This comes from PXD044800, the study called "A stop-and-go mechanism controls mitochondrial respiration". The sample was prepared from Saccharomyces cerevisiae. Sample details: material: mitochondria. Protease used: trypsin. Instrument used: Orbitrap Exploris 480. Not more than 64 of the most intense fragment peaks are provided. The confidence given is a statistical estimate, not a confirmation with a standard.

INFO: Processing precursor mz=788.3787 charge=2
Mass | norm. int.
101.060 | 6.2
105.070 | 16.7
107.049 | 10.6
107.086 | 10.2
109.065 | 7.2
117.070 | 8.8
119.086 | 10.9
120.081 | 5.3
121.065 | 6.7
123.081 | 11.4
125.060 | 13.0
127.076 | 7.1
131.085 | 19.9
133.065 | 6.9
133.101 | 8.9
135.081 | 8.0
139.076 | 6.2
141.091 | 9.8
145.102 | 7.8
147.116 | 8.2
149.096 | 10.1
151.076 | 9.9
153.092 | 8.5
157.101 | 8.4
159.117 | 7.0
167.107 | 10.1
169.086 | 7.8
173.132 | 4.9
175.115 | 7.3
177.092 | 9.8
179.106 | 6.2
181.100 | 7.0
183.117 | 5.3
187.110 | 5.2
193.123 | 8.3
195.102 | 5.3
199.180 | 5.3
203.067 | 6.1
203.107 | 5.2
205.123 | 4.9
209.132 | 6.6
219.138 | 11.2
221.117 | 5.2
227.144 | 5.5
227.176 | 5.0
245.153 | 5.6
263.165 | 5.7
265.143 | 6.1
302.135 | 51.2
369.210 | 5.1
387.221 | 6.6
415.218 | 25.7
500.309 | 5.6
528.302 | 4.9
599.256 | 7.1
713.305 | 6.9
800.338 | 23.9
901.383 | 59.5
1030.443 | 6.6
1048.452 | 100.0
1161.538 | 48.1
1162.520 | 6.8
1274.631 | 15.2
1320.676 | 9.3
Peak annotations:
| m/z | ion |
|---|---|
| 1048.452 | y8 |
| 901.383 | y7 |
| 302.135 | b3 |
| 1161.538 | y9 |
| 415.218 | b4 |
| 800.338 | y6 |
| 1274.631 | y10 |
| 599.256 | y4 |
| 713.305 | y5 |
| 387.221 | a4 |
| 1030.443 | y8-H2O |
| 203.067 | b2 |
| 500.309 | a5 |
| 199.180 | LL-CO internal |
| 120.081 | immonium F |
| 227.176 | LL internal |
| 528.302 | b5 |
Peptide candidates:
* SDVLLFTSNYC(cam)TR: confident
PTMs: carbamidomethylation on C11 | Elemental formula: C68H106N18O23S | Bonds covered: 8 of 12 | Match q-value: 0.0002 | Organism: Saccharomyces cerevisiae | Precursor neutral mass: 1574.743 Da | Residues whose order the peaks leave open: S1-D2, Y10-R13